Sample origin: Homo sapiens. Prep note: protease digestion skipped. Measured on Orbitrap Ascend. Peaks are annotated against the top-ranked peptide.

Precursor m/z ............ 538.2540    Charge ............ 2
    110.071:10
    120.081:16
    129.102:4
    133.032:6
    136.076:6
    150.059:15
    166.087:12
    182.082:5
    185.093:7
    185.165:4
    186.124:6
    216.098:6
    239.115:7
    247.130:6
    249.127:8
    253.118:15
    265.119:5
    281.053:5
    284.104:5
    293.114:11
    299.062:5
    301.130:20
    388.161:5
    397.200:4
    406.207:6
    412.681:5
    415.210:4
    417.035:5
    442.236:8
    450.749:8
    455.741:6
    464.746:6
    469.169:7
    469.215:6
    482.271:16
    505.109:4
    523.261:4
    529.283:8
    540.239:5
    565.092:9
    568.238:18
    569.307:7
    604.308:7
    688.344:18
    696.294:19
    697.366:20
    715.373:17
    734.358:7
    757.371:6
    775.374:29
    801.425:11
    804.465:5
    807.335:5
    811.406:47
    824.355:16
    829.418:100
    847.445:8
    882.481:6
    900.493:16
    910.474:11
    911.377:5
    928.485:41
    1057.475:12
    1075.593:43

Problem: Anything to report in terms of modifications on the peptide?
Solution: Nope.

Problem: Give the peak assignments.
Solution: 110.071 [imm(H)], 136.076 [imm(Y)], 150.059 [y1], 249.127 [y2], 301.130 [b2], 388.161 [b3], 688.344 [y6], 757.371 [y7-18], 775.374 [y7]

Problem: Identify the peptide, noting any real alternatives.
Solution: YHSPADRVM (98%)
Probably mixed in: THDDVQQSF (2+, m/z 538.74): 166.087 [y1], 239.115 [b2], 253.118 [y2], 469.169 [b4], 568.238 [b5], 696.294 [b6], 824.355 [b7]